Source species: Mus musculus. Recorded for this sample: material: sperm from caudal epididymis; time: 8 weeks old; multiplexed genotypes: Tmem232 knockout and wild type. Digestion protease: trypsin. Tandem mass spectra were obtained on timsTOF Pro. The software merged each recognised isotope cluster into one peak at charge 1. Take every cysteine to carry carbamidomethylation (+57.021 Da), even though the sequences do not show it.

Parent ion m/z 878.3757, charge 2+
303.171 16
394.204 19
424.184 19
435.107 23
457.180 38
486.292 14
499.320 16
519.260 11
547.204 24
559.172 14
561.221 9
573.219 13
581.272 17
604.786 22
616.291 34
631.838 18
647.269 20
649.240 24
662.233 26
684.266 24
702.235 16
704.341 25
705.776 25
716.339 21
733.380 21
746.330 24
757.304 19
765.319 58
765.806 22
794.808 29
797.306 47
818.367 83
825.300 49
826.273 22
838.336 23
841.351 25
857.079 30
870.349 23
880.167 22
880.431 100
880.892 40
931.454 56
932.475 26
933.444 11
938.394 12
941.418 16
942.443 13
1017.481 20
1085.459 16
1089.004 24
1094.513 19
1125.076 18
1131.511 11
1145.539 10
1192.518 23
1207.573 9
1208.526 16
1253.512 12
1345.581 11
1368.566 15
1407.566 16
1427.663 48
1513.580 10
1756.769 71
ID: NLCCNYIDSPESQR (0.90)
Elemental formula: C70H110N22O27S2 | Calculated mass: 1754.7352 Da | Precursor error: +0.9 ppm | Share of listed intensity explained: 21% | Bond coverage: 6 of 13 | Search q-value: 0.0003 | Protein match: Sperm head and tail associated protein (Nsun4, C4P6S0) | Protein positions: 157-170 | Species: Mus musculus | Observed mass: 1754.737 Da | Residues the ladder does not order: N1-C3, D8-P10, E11-R14
Annotated peaks: 519.260: y4 | 604.786: y10^2+ | 662.233: b5 | 797.306: a6 | 818.367: y7 | 825.300: b6 | 931.454: y8 | 938.394: b7 | 1094.513: y9 | 1368.566: y11